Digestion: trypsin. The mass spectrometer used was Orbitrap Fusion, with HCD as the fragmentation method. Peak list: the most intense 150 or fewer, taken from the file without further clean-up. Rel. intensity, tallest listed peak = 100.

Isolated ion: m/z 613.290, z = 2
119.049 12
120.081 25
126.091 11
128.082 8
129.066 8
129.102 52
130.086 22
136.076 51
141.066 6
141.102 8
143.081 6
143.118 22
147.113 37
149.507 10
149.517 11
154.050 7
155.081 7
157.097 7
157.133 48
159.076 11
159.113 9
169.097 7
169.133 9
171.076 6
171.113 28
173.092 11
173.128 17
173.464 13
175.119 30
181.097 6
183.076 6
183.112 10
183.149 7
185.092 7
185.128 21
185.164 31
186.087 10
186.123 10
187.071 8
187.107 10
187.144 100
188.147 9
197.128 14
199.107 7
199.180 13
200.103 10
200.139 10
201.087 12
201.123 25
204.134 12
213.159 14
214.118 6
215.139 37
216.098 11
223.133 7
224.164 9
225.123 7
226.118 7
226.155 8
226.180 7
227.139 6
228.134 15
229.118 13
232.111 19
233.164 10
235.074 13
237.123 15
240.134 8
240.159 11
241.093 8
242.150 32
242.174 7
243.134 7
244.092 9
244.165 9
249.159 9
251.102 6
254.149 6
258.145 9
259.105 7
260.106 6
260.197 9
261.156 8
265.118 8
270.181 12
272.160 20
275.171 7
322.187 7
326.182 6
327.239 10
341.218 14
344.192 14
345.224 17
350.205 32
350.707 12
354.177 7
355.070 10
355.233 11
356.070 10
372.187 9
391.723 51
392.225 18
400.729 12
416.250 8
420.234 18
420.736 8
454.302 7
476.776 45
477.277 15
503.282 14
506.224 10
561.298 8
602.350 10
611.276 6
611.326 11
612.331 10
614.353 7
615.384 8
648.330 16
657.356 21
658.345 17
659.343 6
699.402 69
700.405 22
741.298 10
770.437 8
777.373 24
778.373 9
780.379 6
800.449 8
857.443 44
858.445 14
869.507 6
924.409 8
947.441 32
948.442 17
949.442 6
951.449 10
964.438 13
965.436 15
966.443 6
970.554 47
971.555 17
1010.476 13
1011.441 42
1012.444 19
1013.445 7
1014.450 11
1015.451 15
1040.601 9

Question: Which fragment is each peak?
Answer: y1 +R 175.12 | y3 +GL 345.22 | y5 +TD 561.30 | y6 +S 648.33 | y7 +E 777.37 | y8 +M[Oxidation] 924.41 | y9 +S 1011.44 | y9++ 506.22 | b2 +TI 215.14 | y9-CH4SO 947.44 | b2-H2O 197.13 | a2 187.14 | a2 isotope 188.15 | y7 isotope 778.37 | y9-CH4SO isotope 948.44 | y9-CH4SO 2nd isotope 949.44 | y9 isotope 1012.44 | y9 2nd isotope 1013.45

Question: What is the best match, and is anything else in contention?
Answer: TISM[Oxidation]ESTDGLR [near certain]

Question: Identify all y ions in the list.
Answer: y1, y3, y5, y6, y7, y8 and y9.

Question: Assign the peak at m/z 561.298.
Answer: The m/z 561.298 peak is y5, meaning the last 5 residues (TDGLR), charge 1+.